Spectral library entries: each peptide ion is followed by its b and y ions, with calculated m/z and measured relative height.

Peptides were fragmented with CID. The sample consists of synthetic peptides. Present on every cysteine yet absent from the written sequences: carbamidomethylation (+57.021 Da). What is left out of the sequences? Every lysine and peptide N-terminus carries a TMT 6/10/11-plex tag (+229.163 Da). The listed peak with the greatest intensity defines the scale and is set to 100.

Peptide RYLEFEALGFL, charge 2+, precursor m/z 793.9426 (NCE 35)
mz 279.17 intensity 3 = y2
mz 386.27 intensity 2 = b1
mz 449.28 intensity 2 = y4
mz 469.77 intensity 2 = b5++
mz 520.31 intensity 4 = y5
mz 534.29 intensity 25 = b6++
mz 549.33 intensity 7 = b2
mz 569.81 intensity 43 = b7++
mz 626.35 intensity 39 = b8++
mz 649.36 intensity 3 = y6
mz 654.86 intensity 100 = b9++
mz 662.42 intensity 24 = b3
mz 728.40 intensity 95 = b10++
mz 938.53 intensity 4 = b5
mz 1067.57 intensity 8 = b6
mz 1138.61 intensity 12 = b7
mz 1251.69 intensity 9 = b8
mz 1308.71 intensity 13 = b9
mz 1455.78 intensity 1 = b10

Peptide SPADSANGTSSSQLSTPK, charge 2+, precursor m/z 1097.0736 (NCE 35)
mz 317.20 intensity 6 = b1
mz 376.28 intensity 10 = y1
mz 473.33 intensity 90 = y2
mz 485.29 intensity 6 = b3
mz 574.38 intensity 15 = y3
mz 582.33 intensity 3 = y9++
mz 600.32 intensity 100 = b4
mz 661.41 intensity 31 = y4
mz 687.35 intensity 9 = b5
mz 758.39 intensity 11 = b6
mz 774.49 intensity 17 = y5
mz 872.43 intensity 17 = b7
mz 902.55 intensity 6 = y6
mz 929.45 intensity 9 = b8
mz 938.98 intensity 15 = y17++
mz 989.58 intensity 12 = y7
mz 1030.50 intensity 11 = b9
mz 1076.61 intensity 12 = y8
mz 1117.53 intensity 4 = b10
mz 1163.65 intensity 16 = y9
mz 1204.56 intensity 5 = b11
mz 1264.69 intensity 7 = y10
mz 1291.60 intensity 5 = b12
mz 1321.72 intensity 16 = y11
mz 1419.65 intensity 14 = b13
mz 1435.76 intensity 11 = y12
mz 1506.80 intensity 6 = y13
mz 1532.74 intensity 19 = b14
mz 1593.83 intensity 70 = y14
mz 1619.77 intensity 11 = b15
mz 1708.86 intensity 4 = y15
mz 1720.82 intensity 24 = b16
mz 1876.94 intensity 15 = y17

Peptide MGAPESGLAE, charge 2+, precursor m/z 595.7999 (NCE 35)
mz 219.10 intensity 34 = y2
mz 389.20 intensity 3 = y4
mz 418.23 intensity 3 = b2
mz 476.24 intensity 31 = y5
mz 489.27 intensity 55 = b3
mz 586.32 intensity 52 = b4
mz 702.33 intensity 38 = y7
mz 715.36 intensity 48 = b5
mz 802.40 intensity 14 = b6
mz 859.42 intensity 41 = b7
mz 972.50 intensity 100 = b8
mz 1043.54 intensity 14 = b9

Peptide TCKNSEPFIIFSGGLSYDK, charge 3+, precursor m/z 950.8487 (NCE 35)
mz 376.28 intensity 19 = y1
mz 481.78 intensity 2 = b4++
mz 491.30 intensity 8 = y2
mz 525.29 intensity 3 = b5++
mz 589.82 intensity 32 = b6++
mz 601.82 intensity 1 = y9++
mz 638.34 intensity 8 = b7++
mz 654.37 intensity 15 = y3
mz 711.88 intensity 52 = b8++
mz 741.40 intensity 37 = y4
mz 768.42 intensity 100 = b9++
mz 788.43 intensity 1 = y12++
mz 824.96 intensity 91 = b10++
mz 836.96 intensity 4 = y13++
mz 848.51 intensity 2 = b3
mz 854.48 intensity 10 = y5
mz 898.49 intensity 47 = b11++
mz 901.48 intensity 2 = y14++
mz 911.50 intensity 17 = y6
mz 962.55 intensity 4 = b4
mz 968.53 intensity 27 = y7
mz 970.52 intensity 10 = b13++
mz 999.03 intensity 36 = b14++
mz 1049.58 intensity 2 = b5
mz 1055.56 intensity 63 = y8
mz 1099.09 intensity 18 = b16++
mz 1178.62 intensity 16 = b6
mz 1180.65 intensity 6 = y17++
mz 1202.63 intensity 29 = y9
mz 1238.14 intensity 17 = b18++
mz 1260.66 intensity 2 = y18++
mz 1315.71 intensity 16 = y10
mz 1422.75 intensity 2 = b8
mz 1428.79 intensity 2 = y11
mz 1535.83 intensity 3 = b9
mz 1648.91 intensity 2 = b10
mz 1672.91 intensity 4 = y13

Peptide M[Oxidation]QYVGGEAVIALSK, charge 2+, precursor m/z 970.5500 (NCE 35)
mz 376.28 intensity 25 = y1
mz 377.21 intensity 8 = b1
mz 463.31 intensity 12 = y2
mz 576.39 intensity 21 = y3
mz 647.43 intensity 25 = y4
mz 668.33 intensity 12 = b3
mz 760.51 intensity 25 = y5
mz 767.40 intensity 17 = b4
mz 859.58 intensity 8 = y6
mz 930.62 intensity 100 = y7
mz 1010.48 intensity 8 = b7
mz 1081.52 intensity 4 = b8
mz 1116.68 intensity 17 = y9
mz 1173.70 intensity 42 = y10
mz 1180.59 intensity 12 = b9
mz 1272.77 intensity 12 = y11
mz 1293.67 intensity 12 = b10
mz 1435.84 intensity 4 = y12
mz 1477.79 intensity 4 = b12
mz 1563.89 intensity 8 = y13

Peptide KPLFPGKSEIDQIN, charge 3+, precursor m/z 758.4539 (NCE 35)
mz 294.22 intensity 12 = b1++
mz 399.29 intensity 19 = b3++
mz 472.82 intensity 41 = b4++
mz 587.43 intensity 31 = b1
mz 588.33 intensity 6 = y8++
mz 665.36 intensity 12 = y10++
mz 684.48 intensity 19 = b2
mz 728.49 intensity 22 = b7++
mz 738.90 intensity 3 = y11++
mz 772.00 intensity 6 = b8++
mz 797.56 intensity 6 = b3
mz 836.52 intensity 28 = b9++
mz 843.97 intensity 6 = y13++
mz 893.07 intensity 34 = b10++
mz 944.63 intensity 22 = b4
mz 950.58 intensity 59 = b11++
mz 1014.61 intensity 100 = b12++
mz 1071.15 intensity 12 = b13++
mz 1329.72 intensity 9 = y10

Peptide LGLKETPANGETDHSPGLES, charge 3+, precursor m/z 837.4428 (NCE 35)
mz 343.25 intensity 1 = b1
mz 500.33 intensity 9 = b5++
mz 502.25 intensity 33 = y5
mz 513.36 intensity 1 = b3
mz 550.86 intensity 17 = b6++
mz 589.28 intensity 10 = y6
mz 599.38 intensity 1 = b7++
mz 621.77 intensity 1 = y12++
mz 634.90 intensity 6 = b8++
mz 657.28 intensity 2 = y13++
mz 691.92 intensity 8 = b9++
mz 705.81 intensity 3 = y14++
mz 720.43 intensity 6 = b10++
mz 726.34 intensity 6 = y7
mz 756.33 intensity 3 = y15++
mz 784.96 intensity 19 = b11++
mz 820.86 intensity 41 = y16++
mz 870.62 intensity 2 = b4
mz 892.99 intensity 46 = b13++
mz 942.42 intensity 3 = y9
mz 961.52 intensity 26 = b14++
mz 999.66 intensity 4 = b5
mz 1005.04 intensity 100 = b15++
mz 1053.57 intensity 2 = b16++
mz 1082.08 intensity 2 = b17++
mz 1084.54 intensity 4 = y19++
mz 1100.71 intensity 6 = b6
mz 1128.48 intensity 1 = y11
mz 1138.62 intensity 3 = b18++
mz 1268.80 intensity 1 = b8
mz 1410.61 intensity 3 = y14
mz 1511.66 intensity 1 = y15

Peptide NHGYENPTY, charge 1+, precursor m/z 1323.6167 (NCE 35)
mz 481.27 intensity 8 = b2
mz 538.29 intensity 9 = b3
mz 701.36 intensity 17 = b4
mz 830.40 intensity 36 = b5
mz 843.35 intensity 1 = y7
mz 944.44 intensity 100 = b6
mz 980.41 intensity 19 = y8
mz 1041.50 intensity 11 = b7
mz 1142.54 intensity 10 = b8

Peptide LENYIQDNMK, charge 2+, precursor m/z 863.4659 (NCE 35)
mz 343.25 intensity 11 = b1
mz 376.28 intensity 24 = y1
mz 472.30 intensity 25 = b2
mz 489.27 intensity 3 = y6++
mz 507.32 intensity 10 = y2
mz 586.34 intensity 25 = b3
mz 621.36 intensity 100 = y3
mz 692.34 intensity 1 = y9++
mz 736.39 intensity 20 = y4
mz 749.40 intensity 56 = b4
mz 977.53 intensity 25 = y6
mz 990.55 intensity 20 = b6
mz 1105.57 intensity 88 = b7
mz 1140.59 intensity 12 = y7
mz 1219.62 intensity 9 = b8
mz 1254.64 intensity 22 = y8
mz 1350.66 intensity 9 = b9
mz 1383.68 intensity 14 = y9

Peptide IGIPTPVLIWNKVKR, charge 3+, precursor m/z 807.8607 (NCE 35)
mz 343.25 intensity 8 = b1
mz 400.28 intensity 19 = b2
mz 513.36 intensity 19 = b3
mz 631.45 intensity 2 = y3
mz 644.92 intensity 3 = y6++
mz 701.46 intensity 3 = y7++
mz 711.46 intensity 5 = b5
mz 758.00 intensity 6 = y8++
mz 856.06 intensity 13 = y10++
mz 896.07 intensity 2 = b12++
mz 906.58 intensity 2 = y11++
mz 907.58 intensity 3 = b7
mz 945.60 intensity 5 = b13++
mz 955.11 intensity 100 = y12++
mz 988.70 intensity 2 = y4
mz 1011.65 intensity 6 = y13++
mz 1020.67 intensity 3 = b8
mz 1040.16 intensity 36 = y14++
mz 1102.75 intensity 5 = y5
mz 1124.23 intensity 15 = b14++
mz 1133.75 intensity 43 = b9
mz 1288.83 intensity 5 = y6
mz 1401.91 intensity 2 = y7
mz 1711.11 intensity 1 = y10